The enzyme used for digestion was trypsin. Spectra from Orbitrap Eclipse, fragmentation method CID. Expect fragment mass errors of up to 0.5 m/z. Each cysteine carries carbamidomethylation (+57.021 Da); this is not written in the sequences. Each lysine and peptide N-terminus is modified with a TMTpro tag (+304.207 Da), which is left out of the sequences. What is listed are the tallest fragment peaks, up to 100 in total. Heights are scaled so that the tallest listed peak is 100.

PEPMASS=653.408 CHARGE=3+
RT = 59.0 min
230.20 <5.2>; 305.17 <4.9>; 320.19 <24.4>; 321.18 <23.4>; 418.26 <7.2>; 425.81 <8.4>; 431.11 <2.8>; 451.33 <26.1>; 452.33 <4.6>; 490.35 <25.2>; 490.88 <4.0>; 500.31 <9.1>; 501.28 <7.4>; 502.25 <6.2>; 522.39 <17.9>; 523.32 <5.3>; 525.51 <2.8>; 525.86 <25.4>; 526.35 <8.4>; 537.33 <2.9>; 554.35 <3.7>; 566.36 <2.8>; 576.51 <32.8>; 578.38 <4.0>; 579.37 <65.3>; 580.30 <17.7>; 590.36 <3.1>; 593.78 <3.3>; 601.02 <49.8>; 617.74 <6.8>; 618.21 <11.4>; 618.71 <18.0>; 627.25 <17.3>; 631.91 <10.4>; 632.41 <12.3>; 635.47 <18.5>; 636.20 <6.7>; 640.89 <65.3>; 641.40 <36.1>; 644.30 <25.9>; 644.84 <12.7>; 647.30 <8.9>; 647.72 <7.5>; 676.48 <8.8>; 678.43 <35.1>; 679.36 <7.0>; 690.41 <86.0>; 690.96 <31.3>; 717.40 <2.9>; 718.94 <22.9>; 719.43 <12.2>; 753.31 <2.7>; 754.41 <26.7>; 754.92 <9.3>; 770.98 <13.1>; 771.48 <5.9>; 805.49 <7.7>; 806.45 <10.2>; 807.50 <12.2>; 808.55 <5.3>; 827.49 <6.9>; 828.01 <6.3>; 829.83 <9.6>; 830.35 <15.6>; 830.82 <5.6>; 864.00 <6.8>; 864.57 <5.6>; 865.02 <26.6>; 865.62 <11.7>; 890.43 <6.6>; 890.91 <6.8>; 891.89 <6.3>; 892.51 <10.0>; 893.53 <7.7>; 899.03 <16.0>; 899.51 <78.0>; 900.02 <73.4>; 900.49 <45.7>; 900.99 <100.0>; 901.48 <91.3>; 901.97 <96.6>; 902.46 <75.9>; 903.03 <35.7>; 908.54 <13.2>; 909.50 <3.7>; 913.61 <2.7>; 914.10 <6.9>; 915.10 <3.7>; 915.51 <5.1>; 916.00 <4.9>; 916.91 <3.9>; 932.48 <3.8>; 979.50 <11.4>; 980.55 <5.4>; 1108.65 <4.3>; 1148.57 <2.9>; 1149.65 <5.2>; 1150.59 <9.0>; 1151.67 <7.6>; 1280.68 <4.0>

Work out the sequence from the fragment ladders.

Given a precursor m/z of 653.408 and a charge of 3+, the neutral mass equals 1957.202 Da.

In the y series, reading runs from the C-terminus and begins at water plus a proton (19.018):
y1 451.33: +432.31 = K(+304.21)
y2 522.39: +71.06 = A
y3 579.37: +56.98 = G
y4 678.43: +99.06 = V
y5 807.50: +129.07 = E
y6 908.54: +101.04 = T
y8 1108.65: +200.11 = possibly A + E, or L/I + S, or T + V (order not shown)
Going from the last y ion to the whole peptide (MH+): 849.56 = possibly K(+304.21) + L/I, after taking off the terminal +304.21 (order not shown)

b series, reading in from the N-terminus, initial value a proton (1.007):
b1 418.26: +417.25 = L/I with the terminal +304.21
b? 1280.68: +862.42 = an unread stretch

Between the cleavages of b 418.26 and y 1108.65, by the precursor mass: 432.31 = K(+304.21)

Partial sequence: LK{200.11}TEVGAK. Each L may be isoleucine.

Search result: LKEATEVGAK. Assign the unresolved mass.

200.11: EA, 200.080 by calculation
Calculated mass 1957.203 Da; observed 1957.202 Da.

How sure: 99%
Fragment assignments:
mz,ion
451.33,y1
522.39,y2
579.37,y3
678.43,y4
807.50,y5
908.54,y6
1108.65,y8
770.98,y9 2+
418.26,b1
425.81,b2 2+
525.86,b4 2+
576.51,b5 2+
1280.68,b6
640.89,b6 2+
690.41,b7 2+
718.94,b8 2+
754.41,b9 2+
631.91,b6-H2O 2+
490.35,y7 2+ or b3 2+
979.50,y7 or b3
452.33,y1 13C
523.32,y2 13C
580.30,y3 13C
679.36,y4 13C
808.55,y5 13C
909.50,y6 13C